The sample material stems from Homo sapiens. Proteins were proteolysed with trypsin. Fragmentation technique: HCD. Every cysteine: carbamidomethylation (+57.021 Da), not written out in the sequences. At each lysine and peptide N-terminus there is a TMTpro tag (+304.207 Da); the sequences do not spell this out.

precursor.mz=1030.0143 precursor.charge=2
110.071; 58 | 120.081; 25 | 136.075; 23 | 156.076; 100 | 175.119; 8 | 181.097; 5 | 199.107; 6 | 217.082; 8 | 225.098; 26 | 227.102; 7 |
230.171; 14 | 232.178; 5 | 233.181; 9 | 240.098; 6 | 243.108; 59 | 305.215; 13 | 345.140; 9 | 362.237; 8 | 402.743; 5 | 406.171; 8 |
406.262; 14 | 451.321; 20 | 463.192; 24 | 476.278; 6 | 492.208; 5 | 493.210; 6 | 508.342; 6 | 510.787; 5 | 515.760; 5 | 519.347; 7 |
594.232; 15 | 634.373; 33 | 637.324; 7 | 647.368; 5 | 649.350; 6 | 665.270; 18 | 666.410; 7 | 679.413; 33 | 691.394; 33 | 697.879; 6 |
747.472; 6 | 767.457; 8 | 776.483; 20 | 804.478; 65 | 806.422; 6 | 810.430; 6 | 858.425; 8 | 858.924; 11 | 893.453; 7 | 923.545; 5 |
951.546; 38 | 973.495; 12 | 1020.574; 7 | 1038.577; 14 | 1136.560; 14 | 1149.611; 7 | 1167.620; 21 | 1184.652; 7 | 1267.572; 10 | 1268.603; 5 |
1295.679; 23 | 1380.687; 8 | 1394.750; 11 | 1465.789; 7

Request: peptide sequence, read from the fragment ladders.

Neutral precursor mass: 2058.014 Da, from m/z 1030.0143 at charge 2+.

y ions read from the C-terminal end; the starting point is water plus a proton (19.018):
y1 156.076: +137.058 = H
y2 243.108: +87.032 = S
y3 406.171: +163.063 = Y
y4 463.192: +57.021 = G
y5 594.232: +131.040 = M
y6 665.270: +71.038 = A
How far from the last y ion to MH+? 1393.75 = a gap, left open

b ions, from the N-terminus, starting at a proton (1.007):
b1 406.262: +405.255 = T with the terminal +304.21
b2 519.347: +113.085 = L/I
b3 634.373: +115.026 = D
b4 691.394: +57.021 = G
b5 804.478: +113.084 = L/I
b6 951.546: +147.068 = F
b7 1038.577: +87.031 = S
b8 1167.620: +129.043 = E
b9 1295.679: +128.059 = Q
b10 1394.750: +99.071 = V
b11 1465.789: +71.039 = A

Record: peptide TLDGIFSEQVAMGYSH, matched; mass 2058.005 Da, calculated. The ladders do not distinguish L from I.

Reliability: firm
Labelled peaks: 156.076 [y1], 243.108 [y2], 406.171 [y3], 463.192 [y4], 594.232 [y5], 665.270 [y6], 406.262 [b1], 519.347 [b2], 634.373 [b3], 691.394 [b4], 804.478 [b5], 951.546 [b6], 1038.577 [b7], 1167.620 [b8], 1295.679 [b9], 1394.750 [b10], 1465.789 [b11], 225.098 [y2-18], 1020.574 [b7-18], 1149.611 [b8-18], 776.483 [a5], 217.082 [int SE], 345.140 [int SEQ], 492.208 [int FSEQ], 110.071 [imm. H], 120.081 [imm. F], 136.075 [imm. Y], 305.215 [whole tag]